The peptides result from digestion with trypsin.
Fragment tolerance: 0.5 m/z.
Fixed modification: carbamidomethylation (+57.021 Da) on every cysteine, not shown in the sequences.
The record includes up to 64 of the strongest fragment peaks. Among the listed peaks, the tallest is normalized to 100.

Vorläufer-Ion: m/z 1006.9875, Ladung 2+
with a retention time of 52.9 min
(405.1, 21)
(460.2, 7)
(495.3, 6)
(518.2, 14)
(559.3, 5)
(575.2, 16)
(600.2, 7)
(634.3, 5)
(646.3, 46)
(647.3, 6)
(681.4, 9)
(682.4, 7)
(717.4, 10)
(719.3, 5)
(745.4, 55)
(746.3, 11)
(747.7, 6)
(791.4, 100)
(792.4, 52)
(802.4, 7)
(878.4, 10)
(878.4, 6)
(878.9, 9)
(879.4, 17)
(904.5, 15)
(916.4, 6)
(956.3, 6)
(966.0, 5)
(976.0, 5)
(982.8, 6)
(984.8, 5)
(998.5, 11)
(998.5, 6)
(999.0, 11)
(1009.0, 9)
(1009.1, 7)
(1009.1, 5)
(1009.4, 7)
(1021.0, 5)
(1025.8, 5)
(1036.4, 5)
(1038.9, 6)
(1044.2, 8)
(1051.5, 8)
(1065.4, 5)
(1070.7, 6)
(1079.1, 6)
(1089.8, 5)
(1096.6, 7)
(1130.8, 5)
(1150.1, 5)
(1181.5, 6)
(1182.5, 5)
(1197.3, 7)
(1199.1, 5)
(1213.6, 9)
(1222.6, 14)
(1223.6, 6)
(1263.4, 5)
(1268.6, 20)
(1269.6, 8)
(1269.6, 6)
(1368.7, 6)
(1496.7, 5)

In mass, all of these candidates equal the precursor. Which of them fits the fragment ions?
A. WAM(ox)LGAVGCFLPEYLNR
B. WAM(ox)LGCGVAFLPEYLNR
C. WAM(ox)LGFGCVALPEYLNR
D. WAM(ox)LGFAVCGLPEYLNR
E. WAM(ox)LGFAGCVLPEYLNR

A, i.e. WAM(ox)LGAVGCFLPEYLNR. Count of matched b and y ions: 12 for A, 9 for B, 10 for C, 8 for D and 8 for E.

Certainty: 99%
Matched peaks: 791.4 is y6; 904.5 is y7 +L; 1051.5 is y8 +F; 1268.6 is y10 +GC; 878.4 is y15++; 405.1 is b3 +WAM(ox); 518.2 is b4 +L; 575.2 is b5 +G; 646.3 is b6 +A; 745.4 is b7 +V; 802.4 is b8 +G; 1222.6 is b11 +CFL; 717.4 is a7; 999.0 is p-NH3++; 647.3 is b6 isotope; 746.3 is b7 isotope; 792.4 is y6 isotope; 1223.6 is b11 isotope; 1269.6 is y10 isotope